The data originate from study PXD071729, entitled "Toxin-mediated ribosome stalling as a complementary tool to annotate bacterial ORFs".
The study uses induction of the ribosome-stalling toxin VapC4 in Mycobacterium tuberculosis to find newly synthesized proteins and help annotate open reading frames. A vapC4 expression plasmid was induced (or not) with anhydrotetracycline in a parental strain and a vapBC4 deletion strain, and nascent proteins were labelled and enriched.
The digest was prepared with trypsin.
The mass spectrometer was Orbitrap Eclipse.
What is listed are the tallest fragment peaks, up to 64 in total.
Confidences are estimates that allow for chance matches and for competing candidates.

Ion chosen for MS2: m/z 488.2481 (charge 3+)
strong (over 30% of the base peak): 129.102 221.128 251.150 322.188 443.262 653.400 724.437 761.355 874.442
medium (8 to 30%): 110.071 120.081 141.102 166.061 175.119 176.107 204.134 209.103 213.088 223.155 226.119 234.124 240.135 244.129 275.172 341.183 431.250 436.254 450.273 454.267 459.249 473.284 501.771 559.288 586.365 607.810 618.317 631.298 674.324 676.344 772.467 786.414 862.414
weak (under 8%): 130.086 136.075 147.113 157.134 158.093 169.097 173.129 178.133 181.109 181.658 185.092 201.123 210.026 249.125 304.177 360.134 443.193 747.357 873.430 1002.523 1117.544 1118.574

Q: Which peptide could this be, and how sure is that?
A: TFPDKLSGGEQQR, near certain, 99%

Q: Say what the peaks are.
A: 175.119 [y1] | 674.324 [y6] | 761.355 [y7] | 874.442 [y8] | 1002.523 [y9] | 501.771 [y9²⁺] | 1117.544 [y10] | 559.288 [y10²⁺] | 607.810 [y11²⁺] | 249.125 [b2] | 158.093 [y1-NH3] | 443.193 [b4-H2O] | 221.128 [a2] | 341.183 [PDK internal] | 454.267 [PDKL internal] | 120.081 [imm(F)]
Probably co-isolated: LHAPLPAAGK, charge 2, m/z 487.79; its peaks: 147.113 [y1] | 204.134 [y2] | 251.150 [b2] | 275.172 [y3] | 322.188 [b3] | 443.262 [y5] | 653.400 [y7] | 724.437 [y8]